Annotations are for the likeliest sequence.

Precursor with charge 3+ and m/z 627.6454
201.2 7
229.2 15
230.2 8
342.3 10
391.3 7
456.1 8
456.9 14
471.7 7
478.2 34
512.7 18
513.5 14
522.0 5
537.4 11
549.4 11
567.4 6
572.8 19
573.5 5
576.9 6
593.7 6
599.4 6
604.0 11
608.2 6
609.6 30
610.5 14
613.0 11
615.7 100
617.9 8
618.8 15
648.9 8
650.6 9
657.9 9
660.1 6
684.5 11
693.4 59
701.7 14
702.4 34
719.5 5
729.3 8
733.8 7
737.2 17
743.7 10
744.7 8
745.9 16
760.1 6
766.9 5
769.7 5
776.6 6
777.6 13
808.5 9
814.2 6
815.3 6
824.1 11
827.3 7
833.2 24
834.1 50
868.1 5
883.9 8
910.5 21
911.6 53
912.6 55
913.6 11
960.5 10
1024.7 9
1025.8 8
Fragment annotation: 391.3 [y3 +PFK], 478.2 [y4 +S], 549.4 [y5 +A], 737.2 [y7 +ST], 808.5 [y8 +A], 760.1 [b7], 960.5 [b9 +TV], 537.4 [b10²⁺ +I], 572.8 [b11²⁺ +A], 702.4 [b14²⁺ +STA], 745.9 [b15²⁺ +S], 868.1 [b17²⁺ +PF], 719.5 [y7-H2O], 766.9 [y15-H2O²⁺], 824.1 [y16-H2O²⁺], 471.7 [b9-H2O²⁺], 657.9 [b13-H2O²⁺], 693.4 [b14-H2O²⁺]
Sequence: DTNDNTVTVIASTASPFK
Reliability: very likely, 90%
Calculated mass: 1879.9163 Da
Matched intensity: 29%
Cleavages seen: 8 of 17
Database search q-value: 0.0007
Protein match: Threonine synthase (SAMN02745229_03734, A0A1M6EI46)

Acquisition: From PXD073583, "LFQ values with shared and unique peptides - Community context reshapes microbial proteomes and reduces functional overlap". The sample: medium: YCFA medium. Digestion was done with trypsin. Tandem mass spectra were obtained by CID. Fragments were measured at unit resolution, so match them within 0.5 m/z.